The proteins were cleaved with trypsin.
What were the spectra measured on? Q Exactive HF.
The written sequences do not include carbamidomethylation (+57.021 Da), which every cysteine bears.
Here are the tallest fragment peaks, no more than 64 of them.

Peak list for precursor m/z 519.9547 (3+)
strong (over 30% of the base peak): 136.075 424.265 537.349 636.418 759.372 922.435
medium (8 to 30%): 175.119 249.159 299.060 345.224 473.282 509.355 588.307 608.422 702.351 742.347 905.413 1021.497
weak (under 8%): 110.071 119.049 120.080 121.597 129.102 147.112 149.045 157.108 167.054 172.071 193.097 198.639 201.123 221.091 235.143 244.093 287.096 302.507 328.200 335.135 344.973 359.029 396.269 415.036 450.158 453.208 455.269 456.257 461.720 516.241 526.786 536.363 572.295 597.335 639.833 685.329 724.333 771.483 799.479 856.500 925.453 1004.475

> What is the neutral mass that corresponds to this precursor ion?
1556.842 Da [(m/z − 1.00728) × 3].

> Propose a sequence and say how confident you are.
{"RGPLIVYGNDQGIR": "99%"}

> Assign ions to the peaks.
immonium Y = 136.075 | y1-H2O = 157.108 | int(GN) = 172.071 | y1 = 175.119 | int(YG-CO) = 193.097 | int(YG) = 221.091 | int(DQ) = 244.093 | int(GND) = 287.096 | y3-NH3 = 328.200 | int(YGN) = 335.135 | y3 = 345.224 | a4 = 396.269 | b4 = 424.265 | int(YGND) = 450.158 | y8-NH3++ = 453.208 | y4-H2O = 455.269 | y4-NH3 = 456.257 | y8++ = 461.720 | y4 = 473.282 | a5 = 509.355 | b5 = 537.349 | y5 = 588.307 | a6 = 608.422 | b6 = 636.418 | y6-NH3 = 685.329 | y6 = 702.351 | y7-NH3 = 742.347 | y7 = 759.372 | a7 = 771.483 | b7 = 799.479 | b8 = 856.500 | y8-NH3 = 905.413 | y8 = 922.435 | y9-NH3 = 1004.475 | y9 = 1021.497

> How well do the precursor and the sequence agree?
Theoretical m/z = 519.9547, thus error = 0.0 ppm.

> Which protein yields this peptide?
Large ribosomal subunit protein uL4 C-terminal domain-containing protein (100114585, A0A7M7G9F4), residues 207 to 220.

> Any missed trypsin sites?
The number of missed sites is 1: after R1.

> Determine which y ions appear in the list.
y1, y3, y4, y5, y6, y7, y8 and y9.